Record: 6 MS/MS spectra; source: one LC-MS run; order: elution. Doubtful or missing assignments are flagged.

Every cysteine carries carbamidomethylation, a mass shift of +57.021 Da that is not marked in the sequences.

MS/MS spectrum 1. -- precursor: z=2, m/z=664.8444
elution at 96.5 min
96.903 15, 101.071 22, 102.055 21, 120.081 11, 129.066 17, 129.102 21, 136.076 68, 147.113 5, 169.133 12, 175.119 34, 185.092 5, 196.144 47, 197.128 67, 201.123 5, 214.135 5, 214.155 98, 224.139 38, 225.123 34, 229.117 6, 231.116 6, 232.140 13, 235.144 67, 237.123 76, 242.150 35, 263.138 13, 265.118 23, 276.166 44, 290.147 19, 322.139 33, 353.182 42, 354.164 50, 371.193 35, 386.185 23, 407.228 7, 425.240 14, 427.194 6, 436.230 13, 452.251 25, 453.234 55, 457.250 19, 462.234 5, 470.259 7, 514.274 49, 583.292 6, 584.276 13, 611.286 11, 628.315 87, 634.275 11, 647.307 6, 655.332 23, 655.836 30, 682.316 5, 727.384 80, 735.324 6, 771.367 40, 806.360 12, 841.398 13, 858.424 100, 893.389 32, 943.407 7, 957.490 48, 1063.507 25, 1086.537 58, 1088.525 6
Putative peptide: QIEVMVNGPGAGR picked at isotope +1
Reliability: 0.99
Bonds covered: 9 of 12
Observed mass: 1327.674 Da (M+1 peak)
Fragment matches:
96.903 15 (?), 101.071 22 (a1), 102.055 21 (imm(E)), 120.081 11 (?), 129.066 17 (int. GA), 129.102 21 (?), 136.076 68 (?), 147.113 5 (?), 169.133 12 (?), 175.119 34 (y1), 185.092 5 (?), 196.144 47 (?), 197.128 67 (?), 201.123 5 (int. EV-CO), 214.135 5 (?), 214.155 98 (a2), 224.139 38 (b2-H2O), 225.123 34 (b2-NH3), 229.117 6 (int. EV), 231.116 6 (int. VM), 232.140 13 (y2), 235.144 67 (?), 237.123 76 (?), 242.150 35 (b2), 263.138 13 (?), 265.118 23 (?), 276.166 44 (?), 290.147 19 (?), 322.139 33 (?), 353.182 42 (b3-H2O), 354.164 50 (b3-NH3), 371.193 35 (b3), 386.185 23 (?), 407.228 7 (?), 425.240 14 (?), 427.194 6 (?), 436.230 13 (?), 452.251 25 (b4-H2O), 453.234 55 (b4-NH3), 457.250 19 (y5), 462.234 5 (?), 470.259 7 (b4), 514.274 49 (y6), 583.292 6 (b5-H2O), 584.276 13 (b5-NH3), 611.286 11 (y7-NH3), 628.315 87 (y7), 634.275 11 (?), 647.307 6 (?), 655.332 23 (precursor-H2O++), 655.836 30 (precursor-H2O++ M+1), 682.316 5 (?), 727.384 80 (y8), 735.324 6 (?), 771.367 40 (?), 806.360 12 (?), 841.398 13 (y9-NH3), 858.424 100 (y9), 893.389 32 (?), 943.407 7 (?), 957.490 48 (y10), 1063.507 25 (?), 1086.537 58 (y11), 1088.525 6 (?)

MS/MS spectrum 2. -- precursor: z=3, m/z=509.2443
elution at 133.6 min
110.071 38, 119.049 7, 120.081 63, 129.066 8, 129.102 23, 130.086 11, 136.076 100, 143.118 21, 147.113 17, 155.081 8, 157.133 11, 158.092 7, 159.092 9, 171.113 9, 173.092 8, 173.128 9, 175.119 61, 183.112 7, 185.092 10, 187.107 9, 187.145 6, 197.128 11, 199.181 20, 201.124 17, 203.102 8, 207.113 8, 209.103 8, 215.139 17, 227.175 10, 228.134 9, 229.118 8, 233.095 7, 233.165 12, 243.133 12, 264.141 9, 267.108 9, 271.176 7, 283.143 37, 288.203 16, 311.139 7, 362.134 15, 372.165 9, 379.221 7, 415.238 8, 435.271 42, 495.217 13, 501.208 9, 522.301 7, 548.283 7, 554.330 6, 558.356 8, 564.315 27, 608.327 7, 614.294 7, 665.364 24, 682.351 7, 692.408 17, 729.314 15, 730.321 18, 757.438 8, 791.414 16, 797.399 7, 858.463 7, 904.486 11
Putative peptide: YAHELDMTEFIR picked at isotope +1
Reliability: 0.99
Bonds covered: 9 of 11
Observed mass: 1524.711 Da (M+1 peak)
Fragment matches:
110.071 38 (imm(H)), 119.049 7 (?), 120.081 63 (imm(F)), 129.066 8 (?), 129.102 23 (?), 130.086 11 (?), 136.076 100 (imm(Y)), 143.118 21 (?), 147.113 17 (?), 155.081 8 (?), 157.133 11 (?), 158.092 7 (y1-NH3), 159.092 9 (?), 171.113 9 (?), 173.092 8 (?), 173.128 9 (?), 175.119 61 (y1), 183.112 7 (?), 185.092 10 (?), 187.107 9 (?), 187.145 6 (?), 197.128 11 (?), 199.181 20 (?), 201.124 17 (int. LD-CO), 203.102 8 (?), 207.113 8 (a2), 209.103 8 (int. AH), 215.139 17 (int. EL-CO), 227.175 10 (?), 228.134 9 (?), 229.118 8 (int. LD), 233.095 7 (int. MT), 233.165 12 (?), 243.133 12 (int. EL), 264.141 9 (?), 267.108 9 (int. HE), 271.176 7 (y2-NH3), 283.143 37 (?), 288.203 16 (y2), 311.139 7 (?), 362.134 15 (?), 372.165 9 (b3), 379.221 7 (?), 415.238 8 (?), 435.271 42 (y3), 495.217 13 (int. HELD), 501.208 9 (b4), 522.301 7 (?), 548.283 7 (?), 554.330 6 (?), 558.356 8 (?), 564.315 27 (y4), 608.327 7 (?), 614.294 7 (b5), 665.364 24 (y5), 682.351 7 (?), 692.408 17 (?), 729.314 15 (b6), 730.321 18 (b6 M+1), 757.438 8 (?), 791.414 16 (?), 797.399 7 (?), 858.463 7 (?), 904.486 11 (?)

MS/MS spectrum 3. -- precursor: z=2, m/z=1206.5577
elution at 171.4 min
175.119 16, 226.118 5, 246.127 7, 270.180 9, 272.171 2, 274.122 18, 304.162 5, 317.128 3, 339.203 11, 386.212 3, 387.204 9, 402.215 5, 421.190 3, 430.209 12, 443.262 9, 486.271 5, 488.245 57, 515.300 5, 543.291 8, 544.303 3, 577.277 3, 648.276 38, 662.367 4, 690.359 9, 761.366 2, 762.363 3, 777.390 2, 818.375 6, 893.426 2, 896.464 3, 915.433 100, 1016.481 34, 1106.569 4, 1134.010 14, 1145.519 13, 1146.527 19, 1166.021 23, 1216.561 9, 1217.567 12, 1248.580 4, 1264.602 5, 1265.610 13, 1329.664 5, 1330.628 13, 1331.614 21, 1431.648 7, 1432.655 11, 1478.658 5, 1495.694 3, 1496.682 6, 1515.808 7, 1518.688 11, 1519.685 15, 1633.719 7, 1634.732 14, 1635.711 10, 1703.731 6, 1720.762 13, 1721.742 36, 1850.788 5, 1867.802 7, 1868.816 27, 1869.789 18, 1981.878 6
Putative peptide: GVLCLFSDSTNAETPGLCPSER picked at isotope +2
Reliability: 0.98
Bonds covered: 18 of 21
Observed mass: 2411.101 Da (M+2 peak)
Fragment matches:
175.119 16 (y1), 226.118 5 (?), 246.127 7 (int. LC-CO), 270.180 9 (b3), 272.171 2 (?), 274.122 18 (int. LC), 304.162 5 (y2), 317.128 3 (?), 339.203 11 (?), 386.212 3 (?), 387.204 9 (int. LCL), 402.215 5 (a4), 421.190 3 (int. CLF), 430.209 12 (b4), 443.262 9 (?), 486.271 5 (int. VLCL), 488.245 57 (y4), 515.300 5 (a5), 543.291 8 (b5), 544.303 3 (?), 577.277 3 (?), 648.276 38 (y5), 662.367 4 (a6), 690.359 9 (b6), 761.366 2 (y6), 762.363 3 (y6 M+1), 777.390 2 (b7), 818.375 6 (y7), 893.426 2 (?), 896.464 3 (?), 915.433 100 (y8), 1016.481 34 (y9), 1106.569 4 (?), 1134.010 14 (?), 1145.519 13 (y10), 1146.527 19 (y10 M+1), 1166.021 23 (?), 1216.561 9 (y11), 1217.567 12 (y11 M+1), 1248.580 4 (b12-NH3), 1264.602 5 (?), 1265.610 13 (?), 1329.664 5 (?), 1330.628 13 (y12), 1331.614 21 (?), 1431.648 7 (y13), 1432.655 11 (y13 M+1), 1478.658 5 (b14-NH3), 1495.694 3 (b14), 1496.682 6 (?), 1515.808 7 (?), 1518.688 11 (y14), 1519.685 15 (y14 M+1), 1633.719 7 (y15), 1634.732 14 (y15 M+1), 1635.711 10 (?), 1703.731 6 (y16-NH3), 1720.762 13 (y16), 1721.742 36 (?), 1850.788 5 (y17-NH3), 1867.802 7 (y17), 1868.816 27 (y17 M+1), 1869.789 18 (?), 1981.878 6 (?)

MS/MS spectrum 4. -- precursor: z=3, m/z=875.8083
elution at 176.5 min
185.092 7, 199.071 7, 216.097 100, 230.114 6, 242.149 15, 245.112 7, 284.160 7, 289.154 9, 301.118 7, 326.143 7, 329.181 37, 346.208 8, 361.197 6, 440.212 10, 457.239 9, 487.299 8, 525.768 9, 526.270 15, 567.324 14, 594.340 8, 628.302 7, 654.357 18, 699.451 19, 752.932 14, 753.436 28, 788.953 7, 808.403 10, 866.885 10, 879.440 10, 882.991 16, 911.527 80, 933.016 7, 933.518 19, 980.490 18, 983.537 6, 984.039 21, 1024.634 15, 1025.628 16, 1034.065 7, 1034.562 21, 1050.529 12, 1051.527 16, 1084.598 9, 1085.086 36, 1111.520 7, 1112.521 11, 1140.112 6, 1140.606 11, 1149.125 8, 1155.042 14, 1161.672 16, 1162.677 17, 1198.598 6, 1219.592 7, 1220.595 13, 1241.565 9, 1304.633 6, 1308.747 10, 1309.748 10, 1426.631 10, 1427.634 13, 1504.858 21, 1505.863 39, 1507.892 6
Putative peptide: TNLQTTTTSTAPVFHLPDLVAIQR picked at isotope +1
Reliability: 0.99
Bonds covered: 12 of 23
Observed mass: 2624.403 Da (M+1 peak)
Fragment matches:
185.092 7 (?), 199.071 7 (b2-NH3), 216.097 100 (b2), 230.114 6 (?), 242.149 15 (?), 245.112 7 (?), 284.160 7 (?), 289.154 9 (?), 301.118 7 (?), 326.143 7 (?), 329.181 37 (b3), 346.208 8 (?), 361.197 6 (?), 440.212 10 (b4-NH3), 457.239 9 (b4), 487.299 8 (y4), 525.768 9 (?), 526.270 15 (?), 567.324 14 (?), 594.340 8 (int. PVFHL), 628.302 7 (?), 654.357 18 (?), 699.451 19 (y6), 752.932 14 (y13++), 753.436 28 (y13++ M+1), 788.953 7 (?), 808.403 10 (?), 866.885 10 (?), 879.440 10 (?), 882.991 16 (?), 911.527 80 (y8), 933.016 7 (y17++), 933.518 19 (y17++ M+1), 980.490 18 (?), 983.537 6 (y18++), 984.039 21 (y18++ M+1), 1024.634 15 (?), 1025.628 16 (?), 1034.065 7 (y19++), 1034.562 21 (y19++ M+1), 1050.529 12 (?), 1051.527 16 (?), 1084.598 9 (?), 1085.086 36 (?), 1111.520 7 (?), 1112.521 11 (?), 1140.112 6 (y21-NH3++), 1140.606 11 (y21-NH3++ M+1), 1149.125 8 (?), 1155.042 14 (?), 1161.672 16 (y10), 1162.677 17 (y10 M+1), 1198.598 6 (?), 1219.592 7 (?), 1220.595 13 (?), 1241.565 9 (?), 1304.633 6 (?), 1308.747 10 (y11), 1309.748 10 (y11 M+1), 1426.631 10 (?), 1427.634 13 (?), 1504.858 21 (y13), 1505.863 39 (y13 M+1), 1507.892 6 (?)

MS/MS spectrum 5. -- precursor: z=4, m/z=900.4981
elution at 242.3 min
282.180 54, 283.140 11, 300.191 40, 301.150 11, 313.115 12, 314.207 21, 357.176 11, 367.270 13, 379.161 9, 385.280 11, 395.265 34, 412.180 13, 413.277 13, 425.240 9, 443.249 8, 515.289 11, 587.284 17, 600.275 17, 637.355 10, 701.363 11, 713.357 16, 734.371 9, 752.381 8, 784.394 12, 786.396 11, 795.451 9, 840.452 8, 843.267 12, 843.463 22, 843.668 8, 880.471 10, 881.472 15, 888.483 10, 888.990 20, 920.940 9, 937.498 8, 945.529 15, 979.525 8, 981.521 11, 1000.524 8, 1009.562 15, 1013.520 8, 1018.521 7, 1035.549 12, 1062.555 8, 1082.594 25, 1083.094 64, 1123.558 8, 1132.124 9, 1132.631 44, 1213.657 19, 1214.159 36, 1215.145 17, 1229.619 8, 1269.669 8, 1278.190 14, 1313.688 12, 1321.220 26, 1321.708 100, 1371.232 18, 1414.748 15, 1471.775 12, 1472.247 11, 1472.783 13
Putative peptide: LVSILENSVSQYVFQ(deam)LADRPMLLVKDEVYVK picked at isotope +2
Reliability: 0.40
Next best: LVSILENSVSQ(deam)YVFQLADRPMLLVKDEVYVK picked at isotope +2 (confidence 0.30); LVSILENSVSQYVFQLADRPMLLVKDEVYVK picked at isotope +3 (confidence 0.15)
A deamidated peptide is hard to tell from a heavier isotope of the unmodified one.
Observed mass: 3597.963 Da (M+2 peak)
Fragment matches, assuming the first:
282.180 54 (b3-H2O), 283.140 11 (int. NSV-H2O), 300.191 40 (b3), 301.150 11 (int. NSV), 313.115 12 (?), 314.207 21 (int. SIL), 357.176 11 (int. LEN), 367.270 13 (?), 379.161 9 (int. SQY), 385.280 11 (a4), 395.265 34 (b4-H2O), 412.180 13 (?), 413.277 13 (b4), 425.240 9 (?), 443.249 8 (int. SILE), 515.289 11 (?), 587.284 17 (?), 600.275 17 (?), 637.355 10 (y5), 701.363 11 (?), 713.357 16 (?), 734.371 9 (y6-H2O), 752.381 8 (y6), 784.394 12 (?), 786.396 11 (?), 795.451 9 (y13++), 840.452 8 (?), 843.267 12 (?), 843.463 22 (?), 843.668 8 (?), 880.471 10 (y7), 881.472 15 (y22+++), 888.483 10 (y15++), 888.990 20 (y15++ M+1), 920.940 9 (?), 937.498 8 (?), 945.529 15 (?), 979.525 8 (?), 981.521 11 (y25+++), 1000.524 8 (?), 1009.562 15 (y17++), 1013.520 8 (?), 1018.521 7 (?), 1035.549 12 (?), 1062.555 8 (?), 1082.594 25 (?), 1083.094 64 (y18++), 1123.558 8 (?), 1132.124 9 (?), 1132.631 44 (y19++), 1213.657 19 (?), 1214.159 36 (y20++), 1215.145 17 (?), 1229.619 8 (?), 1269.669 8 (y21-NH3++), 1278.190 14 (y21++), 1313.688 12 (?), 1321.220 26 (?), 1321.708 100 (y22++), 1371.232 18 (y23++), 1414.748 15 (y24++), 1471.775 12 (y25++), 1472.247 11 (?), 1472.783 13 (?)

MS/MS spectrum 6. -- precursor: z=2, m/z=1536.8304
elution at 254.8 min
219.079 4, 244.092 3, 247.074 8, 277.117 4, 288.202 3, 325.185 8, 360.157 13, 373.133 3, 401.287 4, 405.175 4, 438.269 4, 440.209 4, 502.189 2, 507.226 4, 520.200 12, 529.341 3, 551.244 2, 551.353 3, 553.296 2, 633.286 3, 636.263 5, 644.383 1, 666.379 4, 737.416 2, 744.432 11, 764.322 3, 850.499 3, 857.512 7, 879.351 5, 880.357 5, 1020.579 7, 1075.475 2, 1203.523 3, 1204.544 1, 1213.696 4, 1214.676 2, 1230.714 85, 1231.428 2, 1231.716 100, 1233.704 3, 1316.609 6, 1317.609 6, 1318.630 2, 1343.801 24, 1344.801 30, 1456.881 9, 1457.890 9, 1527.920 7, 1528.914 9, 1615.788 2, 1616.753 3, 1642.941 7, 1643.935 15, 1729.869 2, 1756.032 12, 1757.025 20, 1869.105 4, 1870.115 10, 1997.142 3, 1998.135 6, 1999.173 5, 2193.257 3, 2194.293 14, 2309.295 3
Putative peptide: DMIFEQDPVQILDALLPLYITNQILR picked at isotope +1
Reliability: 0.85
Next best: DMIFEQDPVQ(deam)ILDALLPLYITNQILR (confidence 0.15)
A deamidated peptide is hard to tell from a heavier isotope of the unmodified one.
Bonds covered: 20 of 25
Observed mass: 3071.646 Da (M+1 peak)
Fragment matches, assuming the first:
219.079 4 (a2), 244.092 3 (int. QD), 247.074 8 (b2), 277.117 4 (int. FE), 288.202 3 (y2), 325.185 8 (int. PVQ), 360.157 13 (b3), 373.133 3 (int. EQD), 401.287 4 (y3), 405.175 4 (int. FEQ), 438.269 4 (int. PVQI), 440.209 4 (int. QDPV), 502.189 2 (?), 507.226 4 (b4), 520.200 12 (int. FEQD), 529.341 3 (y4), 551.244 2 (?), 551.353 3 (int. PVQIL), 553.296 2 (?), 633.286 3 (?), 636.263 5 (b5), 644.383 1 (?), 666.379 4 (int. PVQILD), 737.416 2 (?), 744.432 11 (y6), 764.322 3 (b6), 850.499 3 (?), 857.512 7 (y7), 879.351 5 (b7), 880.357 5 (b7 M+1), 1020.579 7 (y8), 1075.475 2 (b9), 1203.523 3 (b10), 1204.544 1 (?), 1213.696 4 (y10-NH3), 1214.676 2 (?), 1230.714 85 (y10), 1231.428 2 (?), 1231.716 100 (y10 M+1), 1233.704 3 (?), 1316.609 6 (b11), 1317.609 6 (b11 M+1), 1318.630 2 (?), 1343.801 24 (y11), 1344.801 30 (y11 M+1), 1456.881 9 (y12), 1457.890 9 (y12 M+1), 1527.920 7 (y13), 1528.914 9 (y13 M+1), 1615.788 2 (?), 1616.753 3 (?), 1642.941 7 (y14), 1643.935 15 (y14 M+1), 1729.869 2 (?), 1756.032 12 (y15), 1757.025 20 (y15 M+1), 1869.105 4 (y16), 1870.115 10 (y16 M+1), 1997.142 3 (y17), 1998.135 6 (y17 M+1), 1999.173 5 (?), 2193.257 3 (y19), 2194.293 14 (?), 2309.295 3 (?)

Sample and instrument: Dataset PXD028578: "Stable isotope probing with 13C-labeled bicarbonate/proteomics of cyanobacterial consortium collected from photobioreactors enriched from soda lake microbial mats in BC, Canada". Cleavage enzyme: trypsin. Acquired on Q Exactive with HCD.